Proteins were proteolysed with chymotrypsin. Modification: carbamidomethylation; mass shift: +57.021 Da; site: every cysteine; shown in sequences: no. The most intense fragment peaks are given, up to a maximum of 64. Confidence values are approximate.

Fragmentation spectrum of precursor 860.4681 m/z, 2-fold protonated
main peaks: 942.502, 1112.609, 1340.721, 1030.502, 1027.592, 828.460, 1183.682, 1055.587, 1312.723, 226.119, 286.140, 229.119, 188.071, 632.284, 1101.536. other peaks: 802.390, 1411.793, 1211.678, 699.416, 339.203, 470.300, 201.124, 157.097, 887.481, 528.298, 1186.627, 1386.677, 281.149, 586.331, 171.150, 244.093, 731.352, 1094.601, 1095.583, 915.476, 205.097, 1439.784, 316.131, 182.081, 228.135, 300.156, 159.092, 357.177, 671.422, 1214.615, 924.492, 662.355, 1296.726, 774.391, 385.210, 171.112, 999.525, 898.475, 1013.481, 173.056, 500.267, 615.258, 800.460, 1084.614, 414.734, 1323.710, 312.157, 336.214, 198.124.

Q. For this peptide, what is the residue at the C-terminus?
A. Y, tyrosine.

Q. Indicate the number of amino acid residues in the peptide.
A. Peptide length = 15 residues.

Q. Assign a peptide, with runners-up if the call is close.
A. TLRNTIENIGVEVVY
Certainty: 0.99

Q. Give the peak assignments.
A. [(182.08, "y1"), (281.15, "y2"), (586.33, "b5"), (699.42, "b6"), (828.46, "b7"), (414.73, "b7++"), (942.50, "b8"), (1055.59, "b9"), (528.30, "b9++"), (1112.61, "b10"), (1211.68, "b11"), (1340.72, "b12"), (1439.78, "b13"), (924.49, "b8-H2O"), (1094.60, "b10-H2O"), (1095.58, "b10-NH3"), (662.36, "b12-NH3++"), (671.42, "a6"), (800.46, "a7"), (1027.59, "a9"), (1084.61, "a10"), (1183.68, "a11"), (1312.72, "a12"), (1411.79, "a13"), (157.10, "GV internal"), (171.11, "IG internal"), (201.12, "VE-CO internal"), (228.14, "NI internal"), (229.12, "VE internal"), (244.09, "EN internal"), (286.14, "GVE internal"), (357.18, "IEN internal"), (385.21, "GVEV internal")]

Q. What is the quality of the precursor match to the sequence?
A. The calculated m/z is 860.4674, so the error is +0.8 ppm.

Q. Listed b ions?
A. b5, b6, b7, b8, b9, b10, b11, b12 and b13.

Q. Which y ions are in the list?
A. y1 and y2.

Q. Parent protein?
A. Large ribosomal subunit protein bL19m (mrpl-19, Q95Y83), residues 124 to 138.